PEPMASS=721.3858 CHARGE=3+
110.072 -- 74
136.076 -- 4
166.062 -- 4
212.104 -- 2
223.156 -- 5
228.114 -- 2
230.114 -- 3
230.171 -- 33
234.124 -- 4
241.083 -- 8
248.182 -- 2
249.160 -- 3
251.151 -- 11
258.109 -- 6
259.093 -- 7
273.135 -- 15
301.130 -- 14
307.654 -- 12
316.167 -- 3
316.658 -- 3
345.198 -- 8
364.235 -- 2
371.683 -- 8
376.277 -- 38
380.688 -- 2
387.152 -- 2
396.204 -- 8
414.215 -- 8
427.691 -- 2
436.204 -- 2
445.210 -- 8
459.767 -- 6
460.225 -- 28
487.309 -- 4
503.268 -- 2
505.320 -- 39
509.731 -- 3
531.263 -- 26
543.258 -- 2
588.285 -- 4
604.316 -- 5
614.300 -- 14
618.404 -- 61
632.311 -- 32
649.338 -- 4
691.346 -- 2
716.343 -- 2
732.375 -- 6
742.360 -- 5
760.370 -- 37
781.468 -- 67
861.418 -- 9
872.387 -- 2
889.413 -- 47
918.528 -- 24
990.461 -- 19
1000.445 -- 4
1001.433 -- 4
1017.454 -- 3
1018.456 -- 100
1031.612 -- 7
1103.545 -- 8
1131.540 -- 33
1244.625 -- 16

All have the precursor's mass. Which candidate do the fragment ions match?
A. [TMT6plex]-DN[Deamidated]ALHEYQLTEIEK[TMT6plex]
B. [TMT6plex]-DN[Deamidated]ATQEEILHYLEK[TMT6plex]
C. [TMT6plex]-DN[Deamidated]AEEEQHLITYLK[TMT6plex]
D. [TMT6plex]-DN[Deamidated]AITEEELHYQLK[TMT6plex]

Option B. The matched b and y ions number 6 for A, 17 for B, 4 for C and 4 for D.

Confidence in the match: 99%
Assigned peaks: {"110.072": "H immonium", "136.076": "Y immonium", "212.104": "internal TQ-18", "223.156": "internal LH-28", "230.114": "internal TQ", "230.171": "cleaved tag", "241.083": "internal EE-18", "251.151": "internal LH", "258.109": "internal QE", "259.093": "internal EE", "273.135": "internal HY-28", "301.130": "internal HY", "345.198": "b1", "364.235": "internal ILH", "376.277": "y1", "387.152": "internal QEE", "414.215": "internal LHY", "459.767": "y5^2", "460.225": "b2", "487.309": "y2-18", "503.268": "a3", "505.320": "y2", "531.263": "b3", "543.258": "internal HYLE", "604.316": "a4", "614.300": "b4-18", "618.404": "y3", "632.311": "b4", "691.346": "b10^2", "732.375": "a5", "742.360": "b5-18", "760.370": "b5", "781.468": "y4", "861.418": "a6", "872.387": "b6-17", "889.413": "b6", "918.528": "y5", "990.461": "a7", "1000.445": "b7-18", "1001.433": "b7-17", "1018.456": "b7", "1031.612": "y6", "1103.545": "a8", "1131.540": "b8", "1244.625": "b9"}